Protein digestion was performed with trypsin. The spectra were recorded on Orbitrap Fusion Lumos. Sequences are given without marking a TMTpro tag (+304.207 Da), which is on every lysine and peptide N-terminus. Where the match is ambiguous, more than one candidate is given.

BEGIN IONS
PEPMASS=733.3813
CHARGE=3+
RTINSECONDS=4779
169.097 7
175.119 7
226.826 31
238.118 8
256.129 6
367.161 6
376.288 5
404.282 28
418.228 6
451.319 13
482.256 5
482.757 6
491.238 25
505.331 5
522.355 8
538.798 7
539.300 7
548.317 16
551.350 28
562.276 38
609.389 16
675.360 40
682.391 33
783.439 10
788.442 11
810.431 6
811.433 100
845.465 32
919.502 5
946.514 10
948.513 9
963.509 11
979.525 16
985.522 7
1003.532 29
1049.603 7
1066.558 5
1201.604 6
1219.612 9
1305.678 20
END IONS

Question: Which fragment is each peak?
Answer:
ion	m/z
y1	175.119
y5	491.238
y6	562.276
y7	675.360
y8	788.442
y9	845.465
y10	946.514
y11	1003.532
y13	1219.612
b1	404.282
b2	551.350
b3	682.391
b4	811.433
b6	979.525
b7	1066.558
y11-H2O	985.522
y13-H2O	1201.604
a1	376.288
a4	783.439
internal-PA	169.097
internal-PAS-H2O	238.118
internal-PAS	256.129

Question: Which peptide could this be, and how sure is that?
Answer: VFMQ[+0.9840]PASEGTGIIAGGAMR [99%]

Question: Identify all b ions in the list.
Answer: b1, b2, b3, b4, b6 and b7.

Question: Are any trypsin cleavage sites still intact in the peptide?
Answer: No.